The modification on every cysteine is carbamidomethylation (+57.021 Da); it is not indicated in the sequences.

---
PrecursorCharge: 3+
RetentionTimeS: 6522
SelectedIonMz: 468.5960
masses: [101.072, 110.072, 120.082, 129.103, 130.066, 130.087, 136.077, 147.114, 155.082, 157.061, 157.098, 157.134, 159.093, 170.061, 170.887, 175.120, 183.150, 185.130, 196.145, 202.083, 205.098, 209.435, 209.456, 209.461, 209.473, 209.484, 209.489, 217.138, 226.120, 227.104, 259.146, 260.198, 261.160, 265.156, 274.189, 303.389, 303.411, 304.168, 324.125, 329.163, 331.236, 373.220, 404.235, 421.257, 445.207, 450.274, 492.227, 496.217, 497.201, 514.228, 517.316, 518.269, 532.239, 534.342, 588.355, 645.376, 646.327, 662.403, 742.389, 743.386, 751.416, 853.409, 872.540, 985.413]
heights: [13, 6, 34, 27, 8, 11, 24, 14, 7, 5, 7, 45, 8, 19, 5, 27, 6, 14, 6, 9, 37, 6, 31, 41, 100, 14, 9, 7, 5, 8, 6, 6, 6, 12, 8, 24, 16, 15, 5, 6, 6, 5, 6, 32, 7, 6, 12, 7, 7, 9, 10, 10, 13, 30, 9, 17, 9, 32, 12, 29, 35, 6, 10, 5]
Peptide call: SNDKSPLQIFVR
Reliability: 99%
Mods: none | Formula: C62H102N18O19 | Calculated mass: 1402.7569 Da | Cleavages seen: 8 of 11 | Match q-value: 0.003 | Species: Drosophila melanogaster | Observed mass: 1402.766 Da | Peptide ends: one end was not made by the enzyme | Order not fixed by the main ion series: S1-N2, D3-K4, P6-L7
Fragment annotation: Imm-Q (101.072) | Imm-F (120.082) | y1 (175.120) | b2 (202.083) | y2 (274.189) | y3-NH3 (404.235) | y3 (421.257) | b4 (445.207) | b5-H2O (514.228) | y4-NH3 (517.316) | b5 (532.239) | y4 (534.342) | y5-NH3 (645.376) | y5 (662.403) | b8-NH3 (853.409) | y7 (872.540)

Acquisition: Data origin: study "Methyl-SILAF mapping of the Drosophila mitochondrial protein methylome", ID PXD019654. The sample is from Drosophila melanogaster. The digestion used trypsin. How were the ions fragmented? By HCD.